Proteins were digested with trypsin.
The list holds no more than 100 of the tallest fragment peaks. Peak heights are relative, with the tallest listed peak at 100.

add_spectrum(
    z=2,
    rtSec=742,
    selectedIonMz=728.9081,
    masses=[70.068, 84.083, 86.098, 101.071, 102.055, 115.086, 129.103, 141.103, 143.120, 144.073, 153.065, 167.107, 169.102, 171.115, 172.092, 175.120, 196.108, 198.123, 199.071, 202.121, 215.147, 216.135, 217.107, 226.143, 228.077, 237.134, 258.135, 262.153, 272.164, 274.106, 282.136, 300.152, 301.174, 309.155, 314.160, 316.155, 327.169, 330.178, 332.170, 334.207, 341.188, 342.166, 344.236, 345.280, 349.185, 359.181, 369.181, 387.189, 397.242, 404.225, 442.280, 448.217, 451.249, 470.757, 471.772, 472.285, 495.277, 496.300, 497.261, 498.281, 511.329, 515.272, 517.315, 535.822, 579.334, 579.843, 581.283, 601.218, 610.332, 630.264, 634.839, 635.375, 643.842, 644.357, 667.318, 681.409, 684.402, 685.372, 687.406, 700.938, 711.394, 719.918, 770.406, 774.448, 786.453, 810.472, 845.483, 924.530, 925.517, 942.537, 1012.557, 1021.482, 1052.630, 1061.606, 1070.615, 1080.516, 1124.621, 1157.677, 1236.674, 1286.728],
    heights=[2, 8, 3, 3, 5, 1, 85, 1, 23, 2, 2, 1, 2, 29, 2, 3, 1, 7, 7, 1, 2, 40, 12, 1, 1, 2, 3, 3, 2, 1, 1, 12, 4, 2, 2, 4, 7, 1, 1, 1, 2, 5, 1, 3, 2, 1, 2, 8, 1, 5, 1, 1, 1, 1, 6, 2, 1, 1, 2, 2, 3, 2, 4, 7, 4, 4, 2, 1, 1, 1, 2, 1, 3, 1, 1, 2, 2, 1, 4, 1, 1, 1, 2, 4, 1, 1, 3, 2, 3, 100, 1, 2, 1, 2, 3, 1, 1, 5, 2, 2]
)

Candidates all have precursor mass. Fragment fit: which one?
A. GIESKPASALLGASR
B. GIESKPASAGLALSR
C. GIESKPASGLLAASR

C = GIESKPASGLLAASR. A count of matched b and y ions gives 19 for A, 18 for B and 22 for C.

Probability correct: 99%
Annotated peaks:
70.068 → immonium P
84.083 → immonium K-NH3
86.098 → immonium L/I
102.055 → immonium E
143.120 → a2
171.115 → b2
175.120 → y1
198.123 → internal-SK-H2O
216.135 → internal-SK
262.153 → y2
272.164 → a3
282.136 → b3-H2O
300.152 → b3
316.155 → y3-NH3
369.181 → b4-H2O
387.189 → b4
404.225 → y4
470.757 → b10(2+)
471.772 → y10(2+)
497.261 → b5-H2O
515.272 → b5
517.315 → y5
535.822 → y11(2+)
579.334 → y12(2+)
579.843 → y12(2+) M+1
634.839 → y13-H2O(2+)
643.842 → y13(2+)
687.406 → y7
719.918 → precursor-H2O(2+)
770.406 → b8
774.448 → y8
845.483 → y9
924.530 → y10-H2O
925.517 → y10-NH3
942.537 → y10
1052.630 → y11-H2O
1070.615 → y11
1124.621 → b12
1157.677 → y12
1286.728 → y13